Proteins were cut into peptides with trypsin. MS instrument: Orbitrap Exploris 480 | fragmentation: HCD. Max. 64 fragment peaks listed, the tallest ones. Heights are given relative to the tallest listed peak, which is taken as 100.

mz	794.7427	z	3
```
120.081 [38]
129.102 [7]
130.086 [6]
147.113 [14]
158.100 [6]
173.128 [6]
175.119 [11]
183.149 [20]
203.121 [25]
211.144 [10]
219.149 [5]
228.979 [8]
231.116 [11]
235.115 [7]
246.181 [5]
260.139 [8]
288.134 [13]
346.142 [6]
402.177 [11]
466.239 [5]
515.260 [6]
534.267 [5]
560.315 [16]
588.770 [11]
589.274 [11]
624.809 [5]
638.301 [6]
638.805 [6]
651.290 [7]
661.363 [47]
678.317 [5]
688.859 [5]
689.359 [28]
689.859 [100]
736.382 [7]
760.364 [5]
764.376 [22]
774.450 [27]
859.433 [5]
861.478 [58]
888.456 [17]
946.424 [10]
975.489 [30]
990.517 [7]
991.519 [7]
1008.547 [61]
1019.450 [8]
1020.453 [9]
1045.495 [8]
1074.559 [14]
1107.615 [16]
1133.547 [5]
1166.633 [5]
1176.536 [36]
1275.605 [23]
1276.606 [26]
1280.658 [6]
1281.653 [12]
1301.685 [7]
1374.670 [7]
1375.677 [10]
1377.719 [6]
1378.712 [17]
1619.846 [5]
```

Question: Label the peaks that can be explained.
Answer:
| m/z | ion |
|---|---|
| 175.119 | y1 |
| 560.315 | y5 |
| 661.363 | y6 |
| 774.450 | y7 |
| 861.478 | y8 |
| 1008.547 | y9 |
| 1107.615 | y10 |
| 231.116 | b2 |
| 346.142 | b3 |
| 651.290 | b6 |
| 764.376 | b7 |
| 1176.536 | b11 |
| 588.770 | b11²⁺ |
| 1275.605 | b12 |
| 638.301 | b12²⁺ |
| 1374.670 | b13 |
| 991.519 | y9-NH3 |
| 203.121 | a2 |
| 736.382 | a7 |
| 183.149 | internal LP-CO |
| 211.144 | internal LP |
| 120.081 | imm(F) |
| 589.274 | b11²⁺ isotope |
| 638.805 | b12²⁺ isotope |
| 1276.606 | b12 isotope |
| 1375.677 | b13 isotope |

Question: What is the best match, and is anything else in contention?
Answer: MVDAPHLPEGEVVFSITNTGIR 0.99
Further peaks fit a co-eluting peptide: TWNLVSPLPDAYGR [z=2] - b2 288.134, b3 402.177, y4 466.239, b4 515.260, y6 678.317, y8 888.456, y9 975.489, y10 1074.559, y12 1301.685